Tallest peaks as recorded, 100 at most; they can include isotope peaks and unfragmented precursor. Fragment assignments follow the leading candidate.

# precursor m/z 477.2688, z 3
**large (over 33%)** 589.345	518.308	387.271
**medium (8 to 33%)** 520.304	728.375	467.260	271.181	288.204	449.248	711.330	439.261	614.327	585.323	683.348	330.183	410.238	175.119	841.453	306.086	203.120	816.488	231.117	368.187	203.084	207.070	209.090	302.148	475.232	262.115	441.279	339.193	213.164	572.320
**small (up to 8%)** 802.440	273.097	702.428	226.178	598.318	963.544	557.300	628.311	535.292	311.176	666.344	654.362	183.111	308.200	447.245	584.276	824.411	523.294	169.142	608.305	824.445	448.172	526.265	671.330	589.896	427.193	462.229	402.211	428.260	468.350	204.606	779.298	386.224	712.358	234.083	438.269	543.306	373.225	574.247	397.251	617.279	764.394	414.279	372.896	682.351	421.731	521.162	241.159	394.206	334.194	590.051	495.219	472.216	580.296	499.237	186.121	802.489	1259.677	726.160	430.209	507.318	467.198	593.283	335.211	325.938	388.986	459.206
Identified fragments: 175.12 y1, 288.20 y2, 387.27 y3, 518.31 y4, 589.35 y5, 702.43 y6, 816.49 y7, 963.54 y8, 311.18 b4, 368.19 b5, 467.26 b6, 614.33 b7, 728.38 b8, 841.45 b9, 271.18 y2-NH3, 572.32 y5-NH3, 523.29 y9-NH3^2+, 449.25 b6-H2O, 824.45 b9-NH3, 203.08 internal AM, 203.12 internal MV-CO, 231.12 internal MV, 410.24 internal PVGGV, 430.21 internal NLAM
Best hit: GPVGGVFNLAMVLR
Probability correct: 99%
Alternatives: nothing close
Mods: none
Formula: C65H108N18O16S
Monoisotopic mass: 1428.7911 Da
Mass error: -4.6 ppm
Explained intensity: 49%
Source protein: Fatty acid synthase (Fasn, P12785)
Taxon: Rattus norvegicus
Specificity: one end was not made by the enzyme

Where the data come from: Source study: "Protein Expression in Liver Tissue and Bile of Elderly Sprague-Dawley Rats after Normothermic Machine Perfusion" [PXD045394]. Organism of origin: Rattus norvegicus. Recorded for this sample: strain: Sprague-Dawley; material: liver tissue. The proteins underwent trypsin digestion. Instrument = impact II.